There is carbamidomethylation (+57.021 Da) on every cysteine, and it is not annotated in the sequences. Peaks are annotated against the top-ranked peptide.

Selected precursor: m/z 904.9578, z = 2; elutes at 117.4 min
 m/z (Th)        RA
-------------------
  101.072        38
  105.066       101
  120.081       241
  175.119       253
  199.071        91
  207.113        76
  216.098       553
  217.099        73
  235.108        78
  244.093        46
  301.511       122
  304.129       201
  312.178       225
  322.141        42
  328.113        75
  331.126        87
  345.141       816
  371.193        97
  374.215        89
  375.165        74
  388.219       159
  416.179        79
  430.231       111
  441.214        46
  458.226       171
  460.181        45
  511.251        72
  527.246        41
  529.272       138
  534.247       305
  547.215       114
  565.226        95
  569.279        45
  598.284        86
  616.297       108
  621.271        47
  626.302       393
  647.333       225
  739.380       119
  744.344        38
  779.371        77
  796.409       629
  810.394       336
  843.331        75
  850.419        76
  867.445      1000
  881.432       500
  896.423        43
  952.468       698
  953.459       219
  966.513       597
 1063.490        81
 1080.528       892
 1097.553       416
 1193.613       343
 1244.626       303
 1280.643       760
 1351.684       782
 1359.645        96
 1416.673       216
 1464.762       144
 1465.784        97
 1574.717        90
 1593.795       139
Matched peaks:
175.119	y1
374.215	y3
534.247	y4
647.333	y5
810.394	y6
881.432	y7
952.468	y8
1080.528	y9
1193.613	y10
1280.643	y11
1351.684	y12
1464.762	y13
1593.795	y14
216.098	b2
345.141	b3
458.226	b4
616.297	b6
199.071	b2-NH3
328.113	b3-NH3
511.251	b5-H2O
598.284	b6-H2O
430.231	a4
371.193	int QEI
101.072	immonium Q
Proposed sequence: SQEIASLQAAYICAQR
Estimated confidence: highly likely, 90%
Modifications: only the fixed ones
Formula: C76H125N23O26S
Theoretical neutral mass: 1807.8887 Da
Precursor error: +6.8 ppm
Intensity explained: 53%
Backbone bonds with an ion: 13 of 15
Protein: HAUS augmin like complex subunit 3 (HAUS3, A0A8V0YVG8)
Organism: Gallus gallus
Probably mixed in: FSSAGDFMVAGIGQEHR/2 at m/z 904.92, with b2 235.108, y2 312.178, b3 322.141, b6 565.226, y4 569.279, y5 626.302, y7 796.409, b8 843.331, y8 867.445, y9 966.513, y10 1097.553, y11 1244.626, y12 1359.645, y13 1416.673

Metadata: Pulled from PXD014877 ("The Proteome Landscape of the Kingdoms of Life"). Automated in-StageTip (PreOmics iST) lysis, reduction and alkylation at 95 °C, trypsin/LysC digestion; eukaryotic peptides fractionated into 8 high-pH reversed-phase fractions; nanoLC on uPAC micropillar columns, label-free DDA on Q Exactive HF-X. Conditions of this sample: organism: Gallus gallus; fraction: high-pH fraction 7. Proteins were digested with trypsin. The experiment used HCD for fragmentation.